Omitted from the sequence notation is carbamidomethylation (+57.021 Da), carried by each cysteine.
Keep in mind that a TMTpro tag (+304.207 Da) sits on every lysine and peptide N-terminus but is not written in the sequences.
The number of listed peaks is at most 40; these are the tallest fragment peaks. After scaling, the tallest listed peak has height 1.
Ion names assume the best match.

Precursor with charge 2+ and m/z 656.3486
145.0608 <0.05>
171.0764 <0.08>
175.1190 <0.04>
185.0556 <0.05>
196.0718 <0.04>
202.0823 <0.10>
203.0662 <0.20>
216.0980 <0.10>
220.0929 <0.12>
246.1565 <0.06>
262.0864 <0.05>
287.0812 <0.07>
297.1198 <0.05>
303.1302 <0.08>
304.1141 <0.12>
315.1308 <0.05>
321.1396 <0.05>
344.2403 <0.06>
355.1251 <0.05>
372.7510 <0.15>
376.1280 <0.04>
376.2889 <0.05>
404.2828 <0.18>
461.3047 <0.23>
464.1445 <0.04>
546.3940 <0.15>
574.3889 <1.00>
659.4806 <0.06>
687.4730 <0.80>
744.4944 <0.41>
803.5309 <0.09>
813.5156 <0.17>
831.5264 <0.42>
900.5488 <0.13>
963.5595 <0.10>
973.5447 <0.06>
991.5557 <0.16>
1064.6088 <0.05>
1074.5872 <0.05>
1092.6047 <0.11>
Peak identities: 220.09 is y2 +NS, 321.14 is y3 +T, 404.28 is b1 +V, 461.30 is b2 +G, 574.39 is b3 +L, 687.47 is b4 +I, 744.49 is b5 +G, 831.53 is b6 +S, 991.56 is b7 +C, 1092.60 is b8 +T, 202.08 is y2-H2O, 203.07 is y2-NH3, 303.13 is y3-H2O, 304.11 is y3-NH3, 464.14 is y4-NH3, 813.52 is b6-H2O, 973.54 is b7-H2O, 1074.59 is b8-H2O, 376.29 is a1, 546.39 is a3, 659.48 is a4, 803.53 is a6, 963.56 is a7, 1064.61 is a8, 145.06 is internal GS, 216.10 is internal TN, 262.09 is internal CT, 376.13 is internal CTN
Top candidate: VGLIGSCTNS
Estimated probability: 0.99
Mods: only the fixed ones
Elemental formula: C48[13C]7H95N13[15N]2O19S
Theoretical neutral mass: 1310.6825 Da
Precursor mass error: +0.1 ppm
Bond coverage: 8 of 9
Protein match: Aconitate hydratase, mitochondrial (Aco2, Q99KI0)

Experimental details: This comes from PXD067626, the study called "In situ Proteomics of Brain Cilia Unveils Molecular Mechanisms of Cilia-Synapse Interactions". Organism(s): Mus musculus. Sample conditions: extract: streptavidin-enriched biotinylated proteins; fraction: fraction 6. Cleaved with trypsin. Tandem mass spectra were obtained by HCD.